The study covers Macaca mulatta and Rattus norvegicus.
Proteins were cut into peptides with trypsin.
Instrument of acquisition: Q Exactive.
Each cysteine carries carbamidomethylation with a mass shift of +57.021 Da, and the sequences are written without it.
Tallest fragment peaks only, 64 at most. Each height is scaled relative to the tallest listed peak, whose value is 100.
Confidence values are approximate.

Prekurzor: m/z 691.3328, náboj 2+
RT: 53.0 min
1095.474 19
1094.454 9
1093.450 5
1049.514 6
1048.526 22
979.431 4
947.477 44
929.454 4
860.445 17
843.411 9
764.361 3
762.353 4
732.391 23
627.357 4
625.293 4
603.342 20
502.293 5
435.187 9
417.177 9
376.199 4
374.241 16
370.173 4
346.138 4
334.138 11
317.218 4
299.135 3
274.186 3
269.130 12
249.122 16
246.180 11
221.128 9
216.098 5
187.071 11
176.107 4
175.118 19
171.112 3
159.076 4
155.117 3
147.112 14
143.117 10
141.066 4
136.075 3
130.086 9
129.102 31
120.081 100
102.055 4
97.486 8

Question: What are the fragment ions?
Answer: 147.112 [y1 +K], 246.180 [y2 +V], 317.218 [y3 +A], 374.241 [y4 +G], 502.293 [y5 +Q], 603.342 [y6 +T], 732.391 [y7 +E], 860.445 [y8 +Q], 947.477 [y9 +S], 1048.526 [y10 +T], 187.071 [b2 +AN[Deamidated]], 334.138 [b3 +F], 435.187 [b4 +T], 129.102 [y1-H2O], 130.086 [y1-NH3], 843.411 [y8-NH3], 929.454 [y9-H2O], 417.177 [b4-H2O], 159.076 [a2], 143.117 [internal AV-CO], 171.112 [internal AV], 216.098 [internal SQ], 221.128 [internal FT-CO], 249.122 [internal FT], 102.055 [imm. E], 120.081 [imm. F]

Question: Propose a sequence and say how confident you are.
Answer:
1. AN[Deamidated]FTSQETQGAVK 98%

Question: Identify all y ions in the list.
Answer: y1, y2, y3, y4, y5, y6, y7, y8, y9 and y10.